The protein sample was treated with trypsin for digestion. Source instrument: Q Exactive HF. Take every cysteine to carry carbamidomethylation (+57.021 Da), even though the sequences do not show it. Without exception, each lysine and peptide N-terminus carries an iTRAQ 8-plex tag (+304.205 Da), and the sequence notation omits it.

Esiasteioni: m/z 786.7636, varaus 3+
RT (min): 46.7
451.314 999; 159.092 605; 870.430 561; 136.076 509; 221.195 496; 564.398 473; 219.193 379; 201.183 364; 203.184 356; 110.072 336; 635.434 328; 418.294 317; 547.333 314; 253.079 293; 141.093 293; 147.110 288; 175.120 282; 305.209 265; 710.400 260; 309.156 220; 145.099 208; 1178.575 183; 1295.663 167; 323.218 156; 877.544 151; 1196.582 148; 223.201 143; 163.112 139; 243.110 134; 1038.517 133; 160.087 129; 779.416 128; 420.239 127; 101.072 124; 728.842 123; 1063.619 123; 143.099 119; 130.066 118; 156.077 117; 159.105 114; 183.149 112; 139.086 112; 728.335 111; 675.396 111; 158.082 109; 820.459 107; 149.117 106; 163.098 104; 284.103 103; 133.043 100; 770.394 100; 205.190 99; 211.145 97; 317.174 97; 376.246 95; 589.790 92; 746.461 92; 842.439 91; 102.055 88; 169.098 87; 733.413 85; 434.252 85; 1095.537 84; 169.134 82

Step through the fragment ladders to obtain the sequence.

The precursor at m/z 786.7636, charge 3+, has a neutral mass of 2357.269 Da.

y series, C-terminal end first, starting from the mass of water plus a proton (19.018):
y1 451.314: +432.296 = K(+304.21)
y2 564.398: +113.084 = L/I
y3 635.434: +71.036 = A
y5 877.544: +242.110 = a gap that fits E + L/I, or N + Q (order open)
y6 1063.619: +186.075 = W
Step from the final y ion to the whole peptide (MH+): 1294.66 = a gap, not read here

The b series is read from the N-terminus and starts from a proton (1.007):
b1 418.294: +417.287 = L/I with the terminal +304.21
b2 547.333: +129.039 = E
b3 710.400: +163.067 = Y
b4 870.430: +160.030 = C(+57.02)
b6 1038.517: +168.087 = a gap that fits A + P (order open)
b7 1095.537: +57.020 = G
b8 1196.582: +101.045 = T
b9 1295.663: +99.081 = V

So far the sequence reads LEYC[gap 168.087]GTVW[gap 242.110]ALK, with masses in place of the unread parts. L is written for L/I.

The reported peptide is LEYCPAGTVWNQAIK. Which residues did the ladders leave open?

PA accounts for the 168.087 gap (calc. 168.090).
NQ accounts for the 242.110 gap (calc. 242.102).
Total: 2357.266 Da calculated, 2357.269 Da from the precursor.

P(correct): 99%
Peaks accounted for:
ion	m/z
immonium Q	101.07
immonium E	102.06
immonium C(cam)	133.04
immonium Y	136.08
immonium W	159.09
int(PA)	169.10
tag ion	305.21
b1	418.29
y1	451.31
b2	547.33
y2	564.40
y3	635.43
b3	710.40
y4-NH3	746.46
a4	842.44
b4	870.43
y5	877.54
b6	1038.52
y6	1063.62
b7	1095.54
b8-H2O	1178.58
b8	1196.58
b9	1295.66